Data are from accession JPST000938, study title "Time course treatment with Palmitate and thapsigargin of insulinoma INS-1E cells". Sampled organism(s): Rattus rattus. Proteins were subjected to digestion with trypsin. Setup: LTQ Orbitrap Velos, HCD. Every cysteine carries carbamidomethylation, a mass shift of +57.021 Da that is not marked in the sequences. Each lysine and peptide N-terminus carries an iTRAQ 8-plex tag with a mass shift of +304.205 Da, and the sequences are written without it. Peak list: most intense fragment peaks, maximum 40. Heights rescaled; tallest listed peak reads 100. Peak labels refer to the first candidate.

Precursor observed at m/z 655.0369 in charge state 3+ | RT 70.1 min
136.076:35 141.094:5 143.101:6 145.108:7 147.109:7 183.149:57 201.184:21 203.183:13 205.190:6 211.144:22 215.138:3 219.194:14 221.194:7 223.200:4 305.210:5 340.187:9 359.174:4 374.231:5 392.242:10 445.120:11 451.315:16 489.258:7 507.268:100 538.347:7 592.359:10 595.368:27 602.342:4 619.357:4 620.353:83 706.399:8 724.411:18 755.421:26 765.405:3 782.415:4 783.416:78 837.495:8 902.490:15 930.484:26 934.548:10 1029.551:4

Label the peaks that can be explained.
451.315 = y1 +K, 538.347 = y2 +S, 595.368 = y3 +G, 724.411 = y4 +E, 837.495 = y5 +L, 934.548 = y6 +P, 392.242 = b1 +S, 507.268 = b2 +D, 620.353 = b3 +L, 783.416 = b4 +Y, 930.484 = b5 +F, 1029.551 = b6 +V, 706.399 = y4-H2O, 489.258 = b2-H2O, 602.342 = b3-H2O, 765.405 = b4-H2O, 592.359 = a3, 755.421 = a4, 902.490 = a5, 183.149 = internal PL-CO, 211.144 = internal PL, 340.187 = internal PLE, 136.076 = imm Y, 305.210 = whole tag

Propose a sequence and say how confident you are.
SDLYFVPLEGSK
Assignment confidence: very strong
Close rivals: none

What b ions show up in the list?
b1, b2, b3, b4, b5 and b6.

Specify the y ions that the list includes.
y1, y2, y3, y4, y5 and y6.

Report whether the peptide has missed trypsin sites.
Missed cleavages: none.

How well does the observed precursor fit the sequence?
The computed m/z is 655.0381; the error is therefore -1.8 ppm.